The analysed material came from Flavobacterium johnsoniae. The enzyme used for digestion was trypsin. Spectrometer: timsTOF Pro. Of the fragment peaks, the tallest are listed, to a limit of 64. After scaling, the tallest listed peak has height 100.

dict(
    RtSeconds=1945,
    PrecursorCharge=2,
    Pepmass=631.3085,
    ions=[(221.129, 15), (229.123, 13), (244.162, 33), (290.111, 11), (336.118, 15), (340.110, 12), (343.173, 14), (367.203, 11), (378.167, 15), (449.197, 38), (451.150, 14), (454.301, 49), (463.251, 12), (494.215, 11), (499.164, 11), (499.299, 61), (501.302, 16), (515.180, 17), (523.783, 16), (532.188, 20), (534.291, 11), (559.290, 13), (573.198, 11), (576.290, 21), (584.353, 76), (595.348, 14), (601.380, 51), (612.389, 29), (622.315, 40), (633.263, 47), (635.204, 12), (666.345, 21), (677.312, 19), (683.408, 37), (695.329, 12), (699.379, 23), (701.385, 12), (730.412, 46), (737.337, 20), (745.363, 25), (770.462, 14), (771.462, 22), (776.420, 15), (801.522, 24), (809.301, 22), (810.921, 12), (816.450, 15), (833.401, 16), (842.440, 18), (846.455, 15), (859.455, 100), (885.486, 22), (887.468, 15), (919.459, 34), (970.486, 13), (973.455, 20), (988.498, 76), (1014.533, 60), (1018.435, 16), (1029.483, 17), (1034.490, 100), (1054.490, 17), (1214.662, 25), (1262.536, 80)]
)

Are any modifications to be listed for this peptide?
No modification to report.

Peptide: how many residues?
11 residues.

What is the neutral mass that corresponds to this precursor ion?
1260.602 Da; that is (m/z − 1.00728) times 2.

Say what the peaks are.
244.162 y2, 454.301 y4, 532.188 b5, 730.412 y6, 859.455 y7, 970.486 y8-H2O, 988.498 y8, 1018.435 b9

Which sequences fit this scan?
SGEEEEFPLPK (good, 90%)

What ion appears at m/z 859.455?
m/z 859.455 represents y7, namely the last 7 residues (EEFPLPK), charge 1+.

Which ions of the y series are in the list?
y2, y4, y6, y7 and y8.

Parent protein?
Nitric oxide reductase large subunit-like protein (Fjoh_2413, A5FH83), residues 254 to 264.